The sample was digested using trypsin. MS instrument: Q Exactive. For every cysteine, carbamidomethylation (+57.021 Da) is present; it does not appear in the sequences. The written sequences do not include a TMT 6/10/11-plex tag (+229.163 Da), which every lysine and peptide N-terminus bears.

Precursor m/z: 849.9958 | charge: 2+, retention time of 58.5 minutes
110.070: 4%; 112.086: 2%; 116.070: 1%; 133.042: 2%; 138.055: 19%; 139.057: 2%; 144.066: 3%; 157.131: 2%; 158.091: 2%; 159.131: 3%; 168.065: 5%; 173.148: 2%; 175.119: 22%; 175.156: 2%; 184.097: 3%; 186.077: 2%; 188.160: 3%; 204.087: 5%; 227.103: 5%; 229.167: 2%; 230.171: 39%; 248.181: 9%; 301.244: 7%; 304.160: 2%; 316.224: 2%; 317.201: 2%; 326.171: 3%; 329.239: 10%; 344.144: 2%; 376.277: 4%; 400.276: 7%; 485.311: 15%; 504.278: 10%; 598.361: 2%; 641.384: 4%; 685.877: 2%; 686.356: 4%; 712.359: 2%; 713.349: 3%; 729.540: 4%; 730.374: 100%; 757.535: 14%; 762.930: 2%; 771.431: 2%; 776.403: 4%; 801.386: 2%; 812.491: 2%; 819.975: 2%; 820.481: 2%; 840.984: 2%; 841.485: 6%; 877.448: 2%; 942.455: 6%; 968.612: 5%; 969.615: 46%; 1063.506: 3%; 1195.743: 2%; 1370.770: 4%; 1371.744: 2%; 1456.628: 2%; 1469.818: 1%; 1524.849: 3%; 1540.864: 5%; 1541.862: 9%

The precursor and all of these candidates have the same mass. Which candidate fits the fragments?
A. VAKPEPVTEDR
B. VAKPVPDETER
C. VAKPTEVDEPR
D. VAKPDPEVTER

Best fit: D
Matched b and y ion counts: 9 for A, 10 for B, 9 for C and 12 for D.

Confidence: 99%
Ion assignments: 112.086: R-NH3 immonium, 158.091: y1-NH3+, 175.119: y1+, 227.103: internal PE, 230.171: whole tag, 301.244: a1+, 304.160: y2+, 326.171: internal PEV, 329.239: b1+, 400.276: b2+, 485.311: b5++, 504.278: y4+, 598.361: b7++, 641.384: internal AKPD, 685.877: y10++, 712.359: y6-H2O+, 713.349: y6-NH3+, 729.540: a3+, 730.374: y6+, 757.535: b3+, 840.984: prec-H2O++, 841.485: prec-NH3++, 942.455: y8+, 969.615: b5+